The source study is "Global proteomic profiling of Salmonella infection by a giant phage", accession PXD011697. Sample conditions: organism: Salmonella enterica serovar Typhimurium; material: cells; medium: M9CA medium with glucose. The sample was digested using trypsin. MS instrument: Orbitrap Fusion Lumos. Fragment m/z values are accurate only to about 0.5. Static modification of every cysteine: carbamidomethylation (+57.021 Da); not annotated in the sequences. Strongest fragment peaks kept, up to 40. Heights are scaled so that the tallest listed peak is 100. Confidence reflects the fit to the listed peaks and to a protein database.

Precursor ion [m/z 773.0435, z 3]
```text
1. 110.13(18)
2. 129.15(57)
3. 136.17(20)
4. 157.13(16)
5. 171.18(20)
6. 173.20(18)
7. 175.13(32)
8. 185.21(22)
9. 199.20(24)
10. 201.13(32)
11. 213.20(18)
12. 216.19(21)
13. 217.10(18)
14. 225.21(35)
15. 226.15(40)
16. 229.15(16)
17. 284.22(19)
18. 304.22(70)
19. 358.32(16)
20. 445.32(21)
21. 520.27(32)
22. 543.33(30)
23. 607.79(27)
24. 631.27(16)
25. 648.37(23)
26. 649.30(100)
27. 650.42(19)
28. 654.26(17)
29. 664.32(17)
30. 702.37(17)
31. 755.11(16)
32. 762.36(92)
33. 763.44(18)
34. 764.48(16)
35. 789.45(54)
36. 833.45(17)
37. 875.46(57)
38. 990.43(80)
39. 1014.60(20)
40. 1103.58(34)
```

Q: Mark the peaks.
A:
175.13  y1 +R
304.22  y2 +E
520.27  y4 +TD
649.30  y5 +E
762.36  y6 +L
875.46  y7 +L
990.43  y8 +D
1103.58  y9 +L
173.20  b3^2 +SEK
702.37  b6 +PM[Oxidation]L
789.45  b7 +S
1014.60  b9 +PQ
543.33  b10^2 +A
664.32  b12^2 +EL
157.13  y1-H2O
631.27  y5-H2O
607.79  b11^2 or y10-H2O^2
650.42  y5 M+1
763.44  y6 M+1

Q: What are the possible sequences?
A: SEKPM[Oxidation]LSPQAELDLLETDER, probability 0.99

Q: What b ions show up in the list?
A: b3, b6, b7, b9, b10 and b12.

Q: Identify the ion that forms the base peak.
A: Identity of m/z 649.30: y5 - the last 5 residues (ETDER), charge 1+.

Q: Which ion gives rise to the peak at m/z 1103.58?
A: What appears at m/z 1103.58 is y9, namely the last 9 residues (LDLLETDER), charge 1+.

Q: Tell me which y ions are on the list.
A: y1, y2, y4, y5, y6, y7, y8 and y9.